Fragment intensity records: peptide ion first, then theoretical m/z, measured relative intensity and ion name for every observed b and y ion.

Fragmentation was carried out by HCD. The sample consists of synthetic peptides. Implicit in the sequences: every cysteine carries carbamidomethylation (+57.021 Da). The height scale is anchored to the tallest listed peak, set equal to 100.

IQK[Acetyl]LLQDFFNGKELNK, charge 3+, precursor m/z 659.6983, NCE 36
147.1128; 20 "y_1"
242.1499; 64 "b_2"
261.1557; 39 "y_2"
374.2398; 25 "y_3"
401.7245; 2 "y_7^2"
412.2554; 100 "b_3"
475.2587; 10 "y_8^2"
503.2824; 23 "y_4"
525.3395; 38 "b_4"
548.7929; 10 "y_9^2"
606.3064; 4 "y_10^2"
631.3774; 10 "y_5"
638.4236; 10 "b_5"
670.3357; 10 "y_11^2"
688.3988; 37 "y_6"
726.8777; 14 "y_12^2"
783.4197; 9 "y_13^2"
802.4418; 56 "y_7"
868.4725; 3 "y_14^2"
881.5091; 8 "b_7"
949.5101; 35 "y_8"
1096.5786; 23 "y_9"
1211.6055; 36 "y_10"
1339.6641; 10 "y_11"
1452.7482; 12 "y_12"

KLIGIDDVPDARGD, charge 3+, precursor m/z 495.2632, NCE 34
134.0448; 1 "y_1"
242.1863; 3 "b_2"
315.6457; 100 "y_6^2"
347.1674; 1 "y_3"
355.2704; 10 "b_3"
412.2918; 4 "b_4"
418.2045; 61 "y_4"
525.3759; 9 "b_5"
533.2314; 39 "y_5"
630.2842; 91 "y_6"
640.4028; 6 "b_6"
755.4298; 54 "b_7"
854.4982; 6 "b_8"

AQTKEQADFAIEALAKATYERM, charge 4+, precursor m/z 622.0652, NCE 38
150.0583; 6 "y_1"
200.1030; 37 "b_2"
301.1506; 6 "b_3"
306.1594; 12 "y_2"
385.2060; 21 "y_10^3"
435.2020; 5 "y_3"
449.7262; 15 "y_7^2"
485.2448; 16 "y_8^2"
541.7868; 9 "y_9^2"
558.2882; 14 "b_5"
577.3054; 40 "y_10^2"
598.2654; 19 "y_4"
641.8267; 41 "y_11^2"
686.3468; 6 "b_6"
698.3687; 38 "y_12^2"
699.3130; 40 "y_5"
733.8872; 28 "y_13^2"
757.3839; 4 "b_7"
762.7194; 4 "y_20^3"
770.3502; 100 "y_6"
807.4214; 8 "y_14^2"
864.9349; 7 "y_15^2"
872.4108; 27 "b_8"
898.4451; 60 "y_7"
900.4535; 9 "y_16^2"
969.4822; 68 "y_8"
1019.4792; 5 "b_9"
1082.5663; 20 "y_9"
1090.5164; 6 "b_10"
1153.6034; 21 "y_10"
1282.6460; 21 "y_11"
1395.7301; 8 "y_12"

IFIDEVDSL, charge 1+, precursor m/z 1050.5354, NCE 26
219.1339; 6 "y_2"
261.1598; 81 "b_2"
334.1609; 9 "y_3"
374.2438; 23 "b_3"
433.2293; 5 "y_4"
489.2708; 52 "b_4"
562.2719; 11 "y_5"
618.3134; 100 "b_5"
677.2988; 14 "y_6"
717.3818; 85 "b_6"
790.3829; 17 "y_7"
832.4087; 67 "b_7"
919.4407; 32 "b_8"
937.4513; 6 "y_8"

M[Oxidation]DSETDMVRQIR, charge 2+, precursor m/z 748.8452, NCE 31
175.1190; 18 "y_1"
263.0696; 5 "b_2"
288.2030; 3 "y_2"
350.1017; 2 "b_3"
401.7394; 41 "y_6^2"
416.2616; 4 "y_3"
459.2529; 5 "y_7^2"
479.1442; 2 "b_4"
509.7768; 13 "y_8^2"
574.2980; 2 "y_9^2"
617.8141; 100 "y_10^2"
675.3275; 5 "y_11^2"
695.2189; 2 "b_6"
802.4716; 7 "y_6"
1018.5462; 2 "y_8"
1322.5715; 2 "b_11"

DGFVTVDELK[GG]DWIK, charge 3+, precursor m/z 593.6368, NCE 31
147.1128; 57 "y_1"
173.0557; 30 "b_2"
260.1969; 31 "y_2"
320.1241; 80 "b_3"
419.1925; 14 "b_4"
446.2762; 27 "y_3"
458.7662; 11 "y_6^2"
561.3031; 54 "y_4"
580.8010; 20 "y_8^2"
630.3351; 33 "y_9^2"
680.8590; 91 "y_10^2"
730.3932; 56 "y_11^2"
803.4410; 86 "y_5"
916.5251; 45 "y_6"
1045.5676; 30 "y_7"
1160.5946; 100 "y_8"
1259.6631; 15 "y_9"